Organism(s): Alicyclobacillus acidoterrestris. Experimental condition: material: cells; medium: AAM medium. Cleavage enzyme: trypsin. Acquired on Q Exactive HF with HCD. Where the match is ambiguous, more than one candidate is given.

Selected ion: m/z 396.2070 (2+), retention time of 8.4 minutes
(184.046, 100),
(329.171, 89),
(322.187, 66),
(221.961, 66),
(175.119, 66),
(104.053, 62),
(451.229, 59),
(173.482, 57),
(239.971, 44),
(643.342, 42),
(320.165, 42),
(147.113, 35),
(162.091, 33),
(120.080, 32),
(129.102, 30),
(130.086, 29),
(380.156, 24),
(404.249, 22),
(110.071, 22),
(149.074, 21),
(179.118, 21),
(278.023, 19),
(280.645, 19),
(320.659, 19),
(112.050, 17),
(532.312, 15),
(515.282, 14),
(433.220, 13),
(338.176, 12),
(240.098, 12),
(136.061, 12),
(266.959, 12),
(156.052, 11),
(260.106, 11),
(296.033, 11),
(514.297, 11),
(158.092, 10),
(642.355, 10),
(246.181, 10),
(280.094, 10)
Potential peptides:
1. MQQGTVK: 95%
Modified residues: none; Precursor mass error: -1.6 ppm; Explained intensity: 24%; Cleavages seen: 4 of 6; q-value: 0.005
What each peak is: 104.053 [M immonium] | 643.342 [y6-NH3] | 147.113 [y1] | 129.102 [y1-H2O] | 130.086 [y1-NH3] | 404.249 [y4] | 532.312 [y5] | 515.282 [y5-NH3] | 260.106 [b2] | 514.297 [y5-H2O] | 642.355 [y6-H2O] | 246.181 [y2]